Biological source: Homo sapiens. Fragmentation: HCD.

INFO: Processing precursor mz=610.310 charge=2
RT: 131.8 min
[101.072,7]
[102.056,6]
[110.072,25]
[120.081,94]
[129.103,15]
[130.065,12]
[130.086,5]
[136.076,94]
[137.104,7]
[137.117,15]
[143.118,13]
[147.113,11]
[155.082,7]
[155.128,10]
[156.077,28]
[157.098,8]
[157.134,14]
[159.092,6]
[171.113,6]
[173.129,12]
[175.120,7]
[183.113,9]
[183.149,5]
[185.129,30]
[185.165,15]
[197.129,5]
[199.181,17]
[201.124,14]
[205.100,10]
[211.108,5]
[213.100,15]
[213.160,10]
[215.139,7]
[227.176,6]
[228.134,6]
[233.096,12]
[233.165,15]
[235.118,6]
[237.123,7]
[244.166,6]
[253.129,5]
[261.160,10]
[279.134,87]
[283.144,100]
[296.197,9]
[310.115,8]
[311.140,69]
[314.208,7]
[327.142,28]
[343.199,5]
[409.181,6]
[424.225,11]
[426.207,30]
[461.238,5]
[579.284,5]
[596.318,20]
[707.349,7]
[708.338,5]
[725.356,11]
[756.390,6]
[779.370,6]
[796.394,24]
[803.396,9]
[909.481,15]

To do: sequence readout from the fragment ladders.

The neutral mass is 1218.605 Da for the 2+ precursor at m/z 610.310.

With water plus a proton (19.018) as the starting point, the y ladder from the C-terminus reads:
y1 156.077: +137.059 = H
y2 213.100: +57.023 = G
y3 327.142: +114.042 = N
y4 426.207: +99.065 = V
y6 596.318: +170.111 = maybe A + V, or G + L/I; order not shown
y7 725.356: +129.038 = E
y8 796.394: +71.038 = A
y9 909.481: +113.087 = L/I
Gap from the last y ion to MH+: 310.13 = maybe F + Y; order not shown

Beginning at a proton (1.007), read the b ions from the N-terminus:
b2 311.140: +310.133 = maybe F + Y; order not shown
b3 424.225: +113.085 = L/I

Together the steps give <gap 310.133>LAE<gap 170.111>VNGH, with each open stretch written as its mass. L = Leu or Ile.

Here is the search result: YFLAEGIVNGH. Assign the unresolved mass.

YF weighs 310.132, for the gap of 310.133.
GI weighs 170.106, for the gap of 170.111.
Peptide mass: 1218.603 Da (calculated).

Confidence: confident, 99%
Peak assignments: 102.056 = immonium E, 110.072 = immonium H, 120.081 = immonium F, 136.076 = immonium Y, 143.118 = internal GI-CO, 156.077 = y1, 157.134 = internal LA-CO, 171.113 = internal GI, 185.129 = internal LA, 185.165 = internal IV-CO, 213.100 = y2, 213.160 = internal IV, 233.165 = internal FL-CO, 261.160 = internal FL, 283.144 = a2, 310.115 = y3-NH3, 311.140 = b2, 327.142 = y3, 409.181 = y4-NH3, 424.225 = b3, 426.207 = y4, 461.238 = internal FLAE, 579.284 = y6-NH3, 596.318 = y6, 707.349 = y7-H2O, 708.338 = y7-NH3, 725.356 = y7, 779.370 = y8-NH3, 796.394 = y8, 909.481 = y9